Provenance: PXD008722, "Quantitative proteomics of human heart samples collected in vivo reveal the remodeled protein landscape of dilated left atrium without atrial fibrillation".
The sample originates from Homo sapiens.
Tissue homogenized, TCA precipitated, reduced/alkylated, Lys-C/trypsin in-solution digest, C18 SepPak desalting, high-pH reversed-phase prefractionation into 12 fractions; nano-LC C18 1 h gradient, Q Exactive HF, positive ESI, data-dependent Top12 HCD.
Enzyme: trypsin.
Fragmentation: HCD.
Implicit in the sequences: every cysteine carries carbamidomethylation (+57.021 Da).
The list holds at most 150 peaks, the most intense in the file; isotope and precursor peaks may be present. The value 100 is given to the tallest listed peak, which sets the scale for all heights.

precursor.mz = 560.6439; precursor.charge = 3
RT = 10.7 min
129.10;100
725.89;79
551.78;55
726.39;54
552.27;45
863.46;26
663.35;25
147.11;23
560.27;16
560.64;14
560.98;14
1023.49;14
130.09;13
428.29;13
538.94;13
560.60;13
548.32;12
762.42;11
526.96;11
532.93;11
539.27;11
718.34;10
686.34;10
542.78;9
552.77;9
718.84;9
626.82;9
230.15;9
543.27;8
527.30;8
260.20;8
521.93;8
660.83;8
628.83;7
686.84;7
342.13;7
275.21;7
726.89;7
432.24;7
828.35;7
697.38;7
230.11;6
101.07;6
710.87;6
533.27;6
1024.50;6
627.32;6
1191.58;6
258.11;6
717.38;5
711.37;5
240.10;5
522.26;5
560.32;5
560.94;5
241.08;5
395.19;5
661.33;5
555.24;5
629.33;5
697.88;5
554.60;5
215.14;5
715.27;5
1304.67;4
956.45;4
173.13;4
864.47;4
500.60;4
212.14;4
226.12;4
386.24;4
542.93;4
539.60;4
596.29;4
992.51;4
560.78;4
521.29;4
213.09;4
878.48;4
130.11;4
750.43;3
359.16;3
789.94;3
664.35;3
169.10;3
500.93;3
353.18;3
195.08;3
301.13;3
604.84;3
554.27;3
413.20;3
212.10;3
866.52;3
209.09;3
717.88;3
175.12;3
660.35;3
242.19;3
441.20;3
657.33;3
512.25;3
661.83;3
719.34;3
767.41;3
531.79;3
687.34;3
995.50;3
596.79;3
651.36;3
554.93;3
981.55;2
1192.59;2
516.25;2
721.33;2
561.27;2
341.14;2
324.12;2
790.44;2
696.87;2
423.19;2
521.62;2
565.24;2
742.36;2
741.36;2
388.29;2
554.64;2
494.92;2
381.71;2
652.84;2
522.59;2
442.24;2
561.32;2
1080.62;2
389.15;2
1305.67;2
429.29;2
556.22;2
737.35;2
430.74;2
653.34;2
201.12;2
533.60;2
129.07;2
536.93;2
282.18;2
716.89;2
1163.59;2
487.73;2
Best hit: TKGGQQVDRGPQPALK
Assignment confidence: 99%
Not ruled out: n/a
Elemental formula: C71H122N24O23; Monoisotopic mass: 1678.9115 Da; Matched intensity: 40%; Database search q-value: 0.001; Source protein: Protein phosphatase Slingshot homolog 3 (SSH3, Q8TE77); Position in protein: 583-598; Protein's organism: Homo sapiens; Observed mass: 1678.910 Da; Residues whose order the peaks leave open: G4-Q5, R9-Q12, P13-A14
Fragment assignments: [(101.07, "Imm-Q"), (129.10, "y1-H2O"), (130.09, "y1-NH3"), (130.11, "y1-H2O 13C"), (147.11, "y1"), (212.14, "b2-H2O"), (230.15, "b2"), (242.19, "y2-H2O"), (260.20, "y2"), (282.18, "int PAL"), (428.29, "y4"), (429.29, "y4 13C"), (526.96, "y15³⁺"), (527.30, "y15³⁺ 13C"), (554.64, "precursor-H2O³⁺"), (560.64, "precursor³⁺"), (560.98, "precursor³⁺ 13C"), (604.84, "y11²⁺"), (626.82, "b12²⁺"), (627.32, "b12²⁺ 13C"), (697.38, "y13²⁺"), (697.88, "y13²⁺ 13C"), (710.87, "b14²⁺"), (711.37, "b14²⁺ 13C"), (716.89, "y14-H2O²⁺"), (717.38, "y14-NH3²⁺"), (717.88, "y14-NH3²⁺ 13C"), (725.89, "y14²⁺"), (726.39, "y14²⁺ 13C"), (726.89, "y14²⁺ 13C2"), (767.41, "b15²⁺"), (789.94, "y15²⁺"), (790.44, "y15²⁺ 13C"), (866.52, "y8"), (981.55, "y9"), (1080.62, "y10")]